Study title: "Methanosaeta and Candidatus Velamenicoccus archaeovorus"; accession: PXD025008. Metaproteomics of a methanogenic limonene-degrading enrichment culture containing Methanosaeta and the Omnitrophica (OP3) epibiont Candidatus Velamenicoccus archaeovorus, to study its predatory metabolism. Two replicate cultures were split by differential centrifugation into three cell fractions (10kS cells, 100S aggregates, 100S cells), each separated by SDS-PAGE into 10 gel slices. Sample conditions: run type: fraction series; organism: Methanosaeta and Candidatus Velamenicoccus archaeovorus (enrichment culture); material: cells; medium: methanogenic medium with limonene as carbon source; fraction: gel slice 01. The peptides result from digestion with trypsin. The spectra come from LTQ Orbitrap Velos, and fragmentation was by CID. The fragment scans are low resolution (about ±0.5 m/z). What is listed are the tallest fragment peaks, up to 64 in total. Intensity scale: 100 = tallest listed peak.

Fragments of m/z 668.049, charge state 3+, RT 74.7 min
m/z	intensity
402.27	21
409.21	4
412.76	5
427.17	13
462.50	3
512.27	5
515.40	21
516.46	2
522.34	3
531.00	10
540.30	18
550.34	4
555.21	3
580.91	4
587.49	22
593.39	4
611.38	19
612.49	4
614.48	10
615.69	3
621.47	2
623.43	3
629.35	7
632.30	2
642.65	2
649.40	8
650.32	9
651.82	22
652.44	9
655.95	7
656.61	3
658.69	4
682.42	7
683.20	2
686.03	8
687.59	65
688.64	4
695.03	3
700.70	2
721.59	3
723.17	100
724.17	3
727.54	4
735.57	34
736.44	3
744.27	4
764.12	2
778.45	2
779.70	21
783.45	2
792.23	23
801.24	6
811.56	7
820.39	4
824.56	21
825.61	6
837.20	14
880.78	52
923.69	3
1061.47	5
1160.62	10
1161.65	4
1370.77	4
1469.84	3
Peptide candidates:
1. ELSDLAAELHVPLVIGAVR - 99%
PTMs: none
Chemical formula: C90H152N24O27
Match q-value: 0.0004
Measured neutral mass: 2001.125 Da
Annotated peaks:
402.27	21	y4
409.21	4	none
412.76	5	none
427.17	13	b4-H2O
462.50	3	y9++
512.27	5	none
515.40	21	y5
516.46	2	y5 M+1
522.34	3	none
531.00	10	y10++
540.30	18	b10++ or b5-H2O
550.34	4	none
555.21	3	none
580.91	4	none
587.49	22	y11++ or y17+++
593.39	4	none
611.38	19	b6-H2O
612.49	4	b6-H2O M+1
614.48	10	y6
615.69	3	none
621.47	2	none
623.43	3	none
629.35	7	b6
632.30	2	none
642.65	2	none
649.40	8	none
650.32	9	none
651.82	22	y12++
652.44	9	none
655.95	7	none
656.61	3	none
658.69	4	none
682.42	7	b7-H2O
683.20	2	none
686.03	8	none
687.59	65	y13++
688.64	4	none
695.03	3	b13++
700.70	2	none
721.59	3	none
723.17	100	y14++
724.17	3	none
727.54	4	y7
735.57	34	b14-H2O++
736.44	3	none
744.27	4	none
764.12	2	none
778.45	2	none
779.70	21	y15++
783.45	2	none
792.23	23	b15-H2O++
801.24	6	none
811.56	7	none
820.39	4	none
824.56	21	y8
825.61	6	y8 M+1
837.20	14	y16++
880.78	52	y17++
923.69	3	y9
1061.47	5	none
1160.62	10	b11-H2O
1161.65	4	b11-H2O M+1
1370.77	4	b13-H2O
1469.84	3	b14-H2O